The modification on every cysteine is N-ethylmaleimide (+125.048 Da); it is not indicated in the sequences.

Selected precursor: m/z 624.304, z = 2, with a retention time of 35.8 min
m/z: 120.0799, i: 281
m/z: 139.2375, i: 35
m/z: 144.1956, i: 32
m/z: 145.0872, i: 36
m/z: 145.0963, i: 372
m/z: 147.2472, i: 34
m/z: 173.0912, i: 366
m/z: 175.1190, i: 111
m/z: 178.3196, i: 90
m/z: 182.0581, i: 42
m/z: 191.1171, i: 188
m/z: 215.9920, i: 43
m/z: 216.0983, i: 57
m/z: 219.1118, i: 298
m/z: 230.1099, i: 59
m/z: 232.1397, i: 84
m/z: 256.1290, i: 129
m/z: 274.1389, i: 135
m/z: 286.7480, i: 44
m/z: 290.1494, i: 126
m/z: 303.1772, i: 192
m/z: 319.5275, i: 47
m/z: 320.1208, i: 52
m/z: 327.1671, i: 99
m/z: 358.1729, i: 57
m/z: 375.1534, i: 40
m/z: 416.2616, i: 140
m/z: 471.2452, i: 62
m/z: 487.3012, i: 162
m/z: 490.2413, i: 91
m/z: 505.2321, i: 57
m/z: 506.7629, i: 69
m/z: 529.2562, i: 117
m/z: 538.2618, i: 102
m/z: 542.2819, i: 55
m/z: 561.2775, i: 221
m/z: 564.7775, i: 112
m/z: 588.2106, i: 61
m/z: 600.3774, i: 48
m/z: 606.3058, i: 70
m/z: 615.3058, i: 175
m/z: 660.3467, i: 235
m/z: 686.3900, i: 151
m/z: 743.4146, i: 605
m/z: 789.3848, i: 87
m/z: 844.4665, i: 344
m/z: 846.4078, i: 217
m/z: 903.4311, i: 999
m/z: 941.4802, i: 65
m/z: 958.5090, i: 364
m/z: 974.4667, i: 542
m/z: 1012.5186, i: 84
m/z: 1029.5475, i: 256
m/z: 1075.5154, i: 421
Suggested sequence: TATAGGEVAWER
Assignment confidence: 99%
Elemental formula: C53H82N16O19
Bond coverage: 9 of 11
Precursor neutral mass: 1246.593 Da
Order not shown by the fragments: T1-A2, W10-E11
Peak annotations: 145.0963 a2; 173.0912 b2; 175.1190 y1; 256.1290 b3-H2O; 274.1389 b3; 327.1671 b4-H2O; 490.2413 y3; 529.2562 y10-H2O 2+; 538.2618 y10 2+; 561.2775 y4; 564.7775 y11-H2O 2+; 660.3467 y5; 789.3848 y6; 846.4078 y7; 903.4311 y8; 974.4667 y9; 1075.5154 y10
Likely also present: FAANTGAQAIAGR/2 at m/z 624.33, with 219.1118 b2; 232.1397 y2; 290.1494 b3; 303.1772 y3; 416.2616 y4; 487.3012 y5; 686.3900 y7; 743.4146 y8; 844.4665 y9; 958.5090 y10; 1029.5475 y11

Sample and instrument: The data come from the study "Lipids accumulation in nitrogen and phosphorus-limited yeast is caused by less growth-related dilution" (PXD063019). Organisms in this study: Yarrowia lipolytica and Rhodotorula toruloides. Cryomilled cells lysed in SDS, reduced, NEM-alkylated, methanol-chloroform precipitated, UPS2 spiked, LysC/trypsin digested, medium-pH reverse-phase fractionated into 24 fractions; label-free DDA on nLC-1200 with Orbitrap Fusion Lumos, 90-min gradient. Conditions of this sample: strain: IFO0880; material: cells; method: label-free data-dependent acquisition, Orbitrap Fusion Lumos. Digestion enzyme: trypsin. The technique used to fragment the peptides was HCD.